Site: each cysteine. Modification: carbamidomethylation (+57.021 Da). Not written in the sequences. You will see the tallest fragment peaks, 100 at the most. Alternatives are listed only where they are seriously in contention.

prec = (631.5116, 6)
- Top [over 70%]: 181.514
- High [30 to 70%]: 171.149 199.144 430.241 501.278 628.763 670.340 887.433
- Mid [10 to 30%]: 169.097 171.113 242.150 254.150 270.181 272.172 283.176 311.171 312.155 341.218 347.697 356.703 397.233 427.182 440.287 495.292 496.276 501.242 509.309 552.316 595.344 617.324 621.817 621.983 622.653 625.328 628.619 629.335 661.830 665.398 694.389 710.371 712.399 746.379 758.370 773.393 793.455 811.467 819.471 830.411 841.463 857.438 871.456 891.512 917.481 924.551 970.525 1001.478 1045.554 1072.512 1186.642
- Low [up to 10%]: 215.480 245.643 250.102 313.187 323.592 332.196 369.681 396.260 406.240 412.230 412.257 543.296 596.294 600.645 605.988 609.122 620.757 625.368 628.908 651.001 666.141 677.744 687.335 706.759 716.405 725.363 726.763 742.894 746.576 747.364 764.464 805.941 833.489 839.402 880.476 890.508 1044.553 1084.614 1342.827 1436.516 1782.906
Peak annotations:
ion	m/z
y5	501.278
y15++	670.340
y4	430.241
a2	171.149
b2	199.144
y10	887.433
y2	272.172
b8	712.399
int. DPV	312.155
b5	440.287
b4	341.218
int. PGVLQ	495.292
b8-H2O	694.389
y12	1072.512
b9-H2O	793.455
y6	629.335
b10	924.551
y8	773.393
int. PVDLAV	595.344
int. PVDLA	496.276
y14++	621.817
y11++	501.242
b9	811.467
y11	1001.478
b12	1186.642
y20++	917.481
y15-NH3++	661.830
int. GPGV	311.171
int. VAA	242.150
y9	830.411
b3	270.181
int. PGV	254.150
int. DPVD	427.182
b7	625.368
int. AAVA	313.187
y16-H2O++	725.363
y4-H2O	412.230
Top hit: VVAAVANSVLFDPVDLAVLGPGVLQPAVANGGGSQAGTPR - 99%
Modified residues: none
Elemental formula: C168H275N47O52
Share of listed intensity explained: 48%
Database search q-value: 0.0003
Precursor neutral mass: 3783.026 Da
Order not shown by the fragments: A6-N7, F11-D12, P13-G20, P21-Q25, A27-V28, G33-S34, G37-T38, P39-R40

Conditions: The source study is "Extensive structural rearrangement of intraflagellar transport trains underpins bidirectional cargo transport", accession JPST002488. Taxonomy: Chlamydomonas reinhardtii. The sample: strain: CC-4422 (dhc1b-3, mt+); genotype: dhc1b-3 temperature-sensitive dynein-2 heavy chain mutant; material: cilia; treatment: 34 °C for 10 hours, in situ DSSO cross-linking; medium: Tris-acetate-phosphate (TAP); extract: DSSO cross-linked peptides, size exclusion chromatography fraction; fraction: SEC B2. The digest was prepared with trypsin. MS used: Orbitrap Eclipse.